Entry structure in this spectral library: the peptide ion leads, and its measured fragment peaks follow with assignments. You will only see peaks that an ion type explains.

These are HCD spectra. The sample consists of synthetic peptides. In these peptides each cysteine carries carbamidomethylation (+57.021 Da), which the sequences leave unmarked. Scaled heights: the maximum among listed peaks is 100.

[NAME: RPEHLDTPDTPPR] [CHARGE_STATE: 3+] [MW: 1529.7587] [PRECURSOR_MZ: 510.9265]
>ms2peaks
mz 260.635 abund 8 = b_4²⁺
mz 317.177 abund 12 = b_5²⁺
mz 332.674 abund 11 = y_6-H2O²⁺
mz 341.680 abund 73 = y_6²⁺
mz 369.225 abund 19 = y_3
mz 374.691 abund 80 = b_6²⁺
mz 383.201 abund 6 = b_3
mz 392.204 abund 18 = y_7²⁺
mz 416.210 abund 29 = b_7-H2O²⁺
mz 425.215 abund 60 = b_7²⁺
mz 470.273 abund 42 = y_4
mz 504.924 abund 100 = precursor-H2O³⁺
mz 520.263 abund 37 = b_4
mz 531.255 abund 27 = b_9²⁺
mz 585.299 abund 19 = y_5
mz 633.346 abund 6 = b_5
mz 682.352 abund 74 = y_6
mz 748.374 abund 20 = b_6
mz 783.401 abund 17 = y_7
mz 831.412 abund 8 = b_7-H2O
mz 849.423 abund 30 = b_7
mz 898.427 abund 16 = y_8
//
Reliability: 99%

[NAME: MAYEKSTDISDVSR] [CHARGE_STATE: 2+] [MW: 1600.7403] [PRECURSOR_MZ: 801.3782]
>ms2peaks
mz 136.076 abund 13 = imm. Y
mz 175.090 abund 5 = a_2
mz 175.119 abund 5 = y_1
mz 203.085 abund 14 = b_2
mz 240.134 abund 10 = int EK-H2O
mz 258.145 abund 7 = int EK
mz 262.151 abund 6 = y_2
mz 293.113 abund 12 = int YE
mz 361.220 abund 22 = y_3
mz 364.151 abund 4 = int AYE
mz 366.148 abund 24 = b_3
mz 421.208 abund 5 = int YEK
mz 467.196 abund 10 = a_4
mz 476.245 abund 5 = y_4
mz 495.191 abund 32 = b_4
mz 554.285 abund 25 = y_10²⁺
mz 563.278 abund 17 = y_5
mz 609.803 abund 5 = y_11-H2O²⁺
mz 618.808 abund 17 = y_11²⁺
mz 623.285 abund 12 = b_5
mz 676.363 abund 29 = y_6
mz 700.339 abund 52 = y_12²⁺
mz 710.319 abund 12 = b_6
mz 735.857 abund 21 = y_13²⁺
mz 783.367 abund 9 = a_7
mz 791.390 abund 14 = y_7
mz 792.376 abund 36 = precursor-H2O²⁺
mz 811.366 abund 4 = b_7
mz 892.437 abund 28 = y_8
mz 926.394 abund 16 = b_8
mz 961.463 abund 4 = y_9-H2O
mz 979.469 abund 100 = y_9
mz 1039.479 abund 6 = b_9
mz 1107.565 abund 35 = y_10
mz 1236.609 abund 15 = y_11
mz 1241.534 abund 10 = b_11
mz 1399.673 abund 4 = y_12
//
Reliability: 99%

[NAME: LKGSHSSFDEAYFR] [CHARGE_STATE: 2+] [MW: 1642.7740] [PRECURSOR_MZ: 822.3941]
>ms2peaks
mz 175.118 abund 12 = y_1
mz 242.186 abund 12 = b_2
mz 485.250 abund 7 = y_3
mz 495.304 abund 5 = a_5
mz 523.299 abund 24 = b_5
mz 556.286 abund 12 = y_4
mz 610.331 abund 18 = b_6
mz 629.779 abund 14 = y_10²⁺
mz 673.292 abund 7 = y_11²⁺
mz 673.796 abund 8 = y_11²⁺ M+1
mz 685.330 abund 32 = y_5
mz 692.798 abund 11 = y_12-H2O²⁺
mz 697.361 abund 7 = b_7
mz 701.805 abund 79 = y_12²⁺
mz 765.852 abund 36 = y_13²⁺
mz 800.358 abund 14 = y_6
mz 813.388 abund 100 = precursor-H2O²⁺
mz 947.422 abund 6 = y_7
mz 959.455 abund 19 = b_9
mz 1034.461 abund 31 = y_8
mz 1088.502 abund 5 = b_10
mz 1121.487 abund 45 = y_9
mz 1258.549 abund 18 = y_10
mz 1322.593 abund 6 = b_12
mz 1402.598 abund 32 = y_12
//
Reliability: 99%